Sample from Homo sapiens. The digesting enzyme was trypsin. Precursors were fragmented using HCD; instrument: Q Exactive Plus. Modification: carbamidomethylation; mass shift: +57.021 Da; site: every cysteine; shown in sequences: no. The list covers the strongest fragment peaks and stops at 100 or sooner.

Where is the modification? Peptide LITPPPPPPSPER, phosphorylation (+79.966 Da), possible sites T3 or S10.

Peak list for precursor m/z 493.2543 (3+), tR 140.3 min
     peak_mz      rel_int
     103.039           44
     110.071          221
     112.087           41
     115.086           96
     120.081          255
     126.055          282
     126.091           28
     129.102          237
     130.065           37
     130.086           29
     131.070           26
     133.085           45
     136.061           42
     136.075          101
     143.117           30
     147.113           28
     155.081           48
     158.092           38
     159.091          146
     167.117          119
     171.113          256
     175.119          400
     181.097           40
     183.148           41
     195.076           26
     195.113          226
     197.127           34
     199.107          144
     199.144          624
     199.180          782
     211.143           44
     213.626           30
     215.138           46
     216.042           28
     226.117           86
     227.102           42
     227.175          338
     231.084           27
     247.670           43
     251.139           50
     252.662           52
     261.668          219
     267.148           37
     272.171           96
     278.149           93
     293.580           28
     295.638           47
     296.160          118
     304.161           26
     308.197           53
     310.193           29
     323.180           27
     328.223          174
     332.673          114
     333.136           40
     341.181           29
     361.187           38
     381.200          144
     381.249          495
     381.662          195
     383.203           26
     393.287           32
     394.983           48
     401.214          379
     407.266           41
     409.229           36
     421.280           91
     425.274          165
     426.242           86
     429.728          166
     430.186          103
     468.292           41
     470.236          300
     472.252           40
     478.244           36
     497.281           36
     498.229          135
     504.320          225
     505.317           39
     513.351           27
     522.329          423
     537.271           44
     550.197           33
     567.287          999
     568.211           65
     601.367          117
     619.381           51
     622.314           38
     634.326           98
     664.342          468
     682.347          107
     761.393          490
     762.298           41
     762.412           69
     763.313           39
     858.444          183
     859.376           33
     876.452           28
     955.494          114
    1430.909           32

The site that agrees with b3 at 328.223, y6++ at 381.662 and b5 at 522.329 is S10 and not T3. Site = S10; peptide = LITPPPPPPS[Phospho]PER.

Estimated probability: 0.99
Peak identities:
- 112.087: immonium R-NH3
- 158.092: y1-NH3
- 167.117: int. PP-CO
- 171.113: int. TP-CO
- 175.119: y1
- 181.097: int. TP-H2O
- 195.113: int. PP
- 197.127: int. IT-H2O
- 199.107: int. TP
- 199.180: a2
- 215.138: int. IT
- 227.102: int. PE
- 227.175: b2
- 278.149: int. TPP-H2O
- 296.160: int. TPP
- 304.161: y2
- 328.223: b3
- 332.673: y6-H3PO4++
- 333.136: y5++
- 381.200: y7-H3PO4++
- 381.662: y6++
- 383.203: y3-H2O
- 401.214: y3
- 407.266: b4-H2O
- 425.274: b4
- 429.728: y8-H3PO4++
- 430.186: y7++
- 470.236: y4-H3PO4
- 504.320: b5-H2O
- 522.329: b5
- 550.197: y4-H2O
- 567.287: y5-H3PO4
- 568.211: y4
- 601.367: b6-H2O
- 619.381: b6
- 664.342: y6-H3PO4
- 761.393: y7-H3PO4
- 858.444: y8-H3PO4
- 859.376: y7
- 955.494: y9-H3PO4